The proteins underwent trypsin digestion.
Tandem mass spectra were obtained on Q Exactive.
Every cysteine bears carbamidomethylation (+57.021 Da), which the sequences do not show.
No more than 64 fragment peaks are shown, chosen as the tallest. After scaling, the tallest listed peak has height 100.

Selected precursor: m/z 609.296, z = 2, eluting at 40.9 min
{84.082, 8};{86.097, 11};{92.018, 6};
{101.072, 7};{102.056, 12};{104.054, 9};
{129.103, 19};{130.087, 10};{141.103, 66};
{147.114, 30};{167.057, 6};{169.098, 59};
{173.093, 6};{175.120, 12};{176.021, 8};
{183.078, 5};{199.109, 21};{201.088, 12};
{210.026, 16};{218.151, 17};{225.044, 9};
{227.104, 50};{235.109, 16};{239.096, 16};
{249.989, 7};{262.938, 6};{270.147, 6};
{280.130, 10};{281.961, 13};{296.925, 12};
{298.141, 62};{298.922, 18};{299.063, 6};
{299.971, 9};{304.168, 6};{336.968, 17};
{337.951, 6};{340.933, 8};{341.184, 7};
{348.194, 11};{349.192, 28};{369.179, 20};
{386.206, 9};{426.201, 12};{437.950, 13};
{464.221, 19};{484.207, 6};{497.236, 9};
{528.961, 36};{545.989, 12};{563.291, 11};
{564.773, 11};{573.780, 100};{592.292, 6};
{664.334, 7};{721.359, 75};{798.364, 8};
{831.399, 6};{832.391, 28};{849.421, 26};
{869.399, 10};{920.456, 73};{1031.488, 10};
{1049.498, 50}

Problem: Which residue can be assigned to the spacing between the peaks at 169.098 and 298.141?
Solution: Gap of 129.043 observed, consistent with residue mass 129.043 for glutamate (E).

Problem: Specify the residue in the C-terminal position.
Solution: Residue: lysine (K).

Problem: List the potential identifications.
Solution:
  APEAQGTVDMAK (0.99)

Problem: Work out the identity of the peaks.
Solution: [(84.082, "imm K-NH3"), (101.072, "imm Q"), (102.056, "imm E"), (104.054, "imm M"), (129.103, "y_1-H2O"), (130.087, "y_1-NH3"), (141.103, "a_2"), (147.114, "y_1"), (169.098, "b_2"), (173.093, "int. EA-CO"), (183.078, "int. EA-H2O"), (199.109, "int. PE-CO"), (201.088, "int. EA"), (218.151, "y_2"), (227.104, "int. PE"), (270.147, "a_3"), (280.130, "b_3-H2O"), (298.141, "b_3"), (341.184, "a_4"), (349.192, "y_3"), (369.179, "b_4"), (386.206, "int. QGTV"), (426.201, "int. PEAQ"), (464.221, "y_4"), (497.236, "b_5"), (563.291, "y_5"), (564.773, "y_11-H2O^2"), (573.780, "y_11^2"), (664.334, "y_6"), (721.359, "y_7"), (832.391, "y_8-NH3"), (849.421, "y_8"), (869.399, "b_9"), (920.456, "y_9"), (1031.488, "y_10-H2O"), (1049.498, "y_10")]

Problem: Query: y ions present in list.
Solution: y1, y2, y3, y4, y5, y6, y7, y8, y9, y10 and y11.